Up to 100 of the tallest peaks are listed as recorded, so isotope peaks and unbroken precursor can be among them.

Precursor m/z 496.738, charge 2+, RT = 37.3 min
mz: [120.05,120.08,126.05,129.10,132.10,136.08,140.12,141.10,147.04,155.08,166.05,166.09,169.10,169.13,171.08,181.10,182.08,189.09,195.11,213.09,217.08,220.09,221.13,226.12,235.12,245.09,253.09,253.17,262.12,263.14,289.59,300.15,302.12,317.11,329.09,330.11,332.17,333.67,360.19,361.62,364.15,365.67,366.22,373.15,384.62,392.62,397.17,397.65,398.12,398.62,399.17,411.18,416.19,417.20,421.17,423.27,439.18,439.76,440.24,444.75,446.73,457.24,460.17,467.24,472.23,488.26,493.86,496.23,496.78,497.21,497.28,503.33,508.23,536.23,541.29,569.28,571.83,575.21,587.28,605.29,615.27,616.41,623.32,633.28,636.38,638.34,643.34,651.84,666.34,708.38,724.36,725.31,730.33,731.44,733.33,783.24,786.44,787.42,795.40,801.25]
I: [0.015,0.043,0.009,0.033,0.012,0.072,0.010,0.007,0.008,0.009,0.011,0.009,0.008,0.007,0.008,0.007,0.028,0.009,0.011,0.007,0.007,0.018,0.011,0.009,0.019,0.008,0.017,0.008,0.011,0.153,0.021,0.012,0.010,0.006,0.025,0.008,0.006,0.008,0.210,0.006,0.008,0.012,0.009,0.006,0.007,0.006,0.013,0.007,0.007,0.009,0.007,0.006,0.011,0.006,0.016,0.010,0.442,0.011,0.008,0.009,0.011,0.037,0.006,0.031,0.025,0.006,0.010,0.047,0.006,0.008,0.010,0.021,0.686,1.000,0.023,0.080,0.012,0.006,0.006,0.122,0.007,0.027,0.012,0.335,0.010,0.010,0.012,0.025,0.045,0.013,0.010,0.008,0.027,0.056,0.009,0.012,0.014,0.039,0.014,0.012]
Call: HPM[Oxidation]GPPPPF
Match confidence: near certain
Modifications: oxidation on M3 | Molecular formula: C47H65N11O11S | Monoisotopic mass: 991.4586 Da | Share of listed intensity explained: 77% | Bonds covered: 6 of 8 | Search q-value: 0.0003 | From protein: Pre-mRNA-splicing factor RBM22 (RBM22, Q9NW64) | Position in protein: 385-393 | Precursor neutral mass: 991.461 Da | Stretches of unproven order: H1-P2, M3-G4
Peaks accounted for: 536.23 = b5; 508.23 = a5; 439.18 = b4; 633.28 = b6; 360.19 = y3; 263.14 = y2; 605.29 = a6; 569.28 = b6-CH4SO; 666.34 = b7-CH4SO; 120.08 = imm F; 457.24 = y4; 730.33 = b7; 472.23 = b5-CH4SO; 235.12 = b2; 220.09 = b4++; 421.17 = b4-H2O; 365.67 = b7++; 195.11 = int. PP; 302.12 = int. PM[Oxidation]G; 155.08 = int. GP; 166.09 = y1; 245.09 = int. PM[Oxidation]; 364.15 = b3-H2O; 615.27 = b6-H2O; 399.17 = int. PM[Oxidation]GP; 411.18 = a4

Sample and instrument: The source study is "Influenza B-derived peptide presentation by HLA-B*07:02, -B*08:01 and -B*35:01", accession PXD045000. organism=Homo sapiens. Which protease was used? None; the peptides were measured undigested. The spectra were recorded on Q Exactive.